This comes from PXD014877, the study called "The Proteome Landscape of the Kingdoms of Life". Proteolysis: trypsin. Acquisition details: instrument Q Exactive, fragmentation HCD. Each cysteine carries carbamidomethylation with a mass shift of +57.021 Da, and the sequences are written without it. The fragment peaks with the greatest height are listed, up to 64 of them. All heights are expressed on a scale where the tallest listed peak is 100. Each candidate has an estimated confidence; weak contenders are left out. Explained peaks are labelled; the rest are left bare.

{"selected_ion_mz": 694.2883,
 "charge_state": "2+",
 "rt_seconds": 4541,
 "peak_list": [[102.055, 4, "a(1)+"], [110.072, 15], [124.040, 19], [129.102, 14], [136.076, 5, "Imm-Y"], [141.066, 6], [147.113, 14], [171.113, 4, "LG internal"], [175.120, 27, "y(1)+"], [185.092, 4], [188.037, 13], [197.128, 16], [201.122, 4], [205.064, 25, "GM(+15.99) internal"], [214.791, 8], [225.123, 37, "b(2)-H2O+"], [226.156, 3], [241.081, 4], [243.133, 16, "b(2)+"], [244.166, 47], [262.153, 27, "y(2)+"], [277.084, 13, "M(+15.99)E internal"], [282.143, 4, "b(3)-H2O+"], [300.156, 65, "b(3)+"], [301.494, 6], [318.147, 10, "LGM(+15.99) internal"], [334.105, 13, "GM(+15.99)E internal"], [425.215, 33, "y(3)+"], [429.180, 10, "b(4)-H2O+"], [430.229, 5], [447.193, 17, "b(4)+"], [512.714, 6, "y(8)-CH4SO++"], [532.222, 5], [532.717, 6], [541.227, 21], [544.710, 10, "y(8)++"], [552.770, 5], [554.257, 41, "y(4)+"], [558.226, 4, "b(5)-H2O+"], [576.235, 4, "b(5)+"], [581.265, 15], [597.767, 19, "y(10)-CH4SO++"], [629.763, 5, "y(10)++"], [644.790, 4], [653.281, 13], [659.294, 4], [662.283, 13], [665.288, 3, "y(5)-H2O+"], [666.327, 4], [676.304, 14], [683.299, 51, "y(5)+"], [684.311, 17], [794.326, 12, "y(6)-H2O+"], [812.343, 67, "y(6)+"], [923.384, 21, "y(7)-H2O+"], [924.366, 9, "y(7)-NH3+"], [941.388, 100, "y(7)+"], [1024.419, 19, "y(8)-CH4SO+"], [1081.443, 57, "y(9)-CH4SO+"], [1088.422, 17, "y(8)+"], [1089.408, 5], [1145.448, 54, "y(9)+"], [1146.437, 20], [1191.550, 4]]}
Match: (+42.01)-SLGM(+15.99)EEEEYSR
How sure: very high, 99%
Not ruled out: none found
Formula: C56H86N14O25S
Calculated mass: 1386.5609 Da
Precursor mass error: +0.8 ppm
Cleavages seen: 10 of 10
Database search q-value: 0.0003
Organism: Gallus gallus
Precursor neutral mass: 1386.562 Da